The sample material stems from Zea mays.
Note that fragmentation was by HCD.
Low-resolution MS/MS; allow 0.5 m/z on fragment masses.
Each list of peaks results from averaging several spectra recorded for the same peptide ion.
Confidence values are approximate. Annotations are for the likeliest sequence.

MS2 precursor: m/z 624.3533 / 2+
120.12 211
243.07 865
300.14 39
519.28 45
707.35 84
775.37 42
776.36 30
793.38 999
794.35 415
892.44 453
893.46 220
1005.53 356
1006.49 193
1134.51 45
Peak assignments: y7 793.38 | y8 +V 892.44 | y9 +L 1005.53 | y10 +E 1134.51 | b2 +LE 243.07 | y7-H2O 775.37 | immonium F 120.12 | y7 iso1 794.35 | y8 iso1 893.46 | y9 iso1 1006.49
Best match: LELVSSTPFVR (prob. 90%)
Modifications: none; Chemical formula: C57H94N14O17; Calculated monoisotopic mass: 1246.6921 Da; Bond coverage: 4 of 10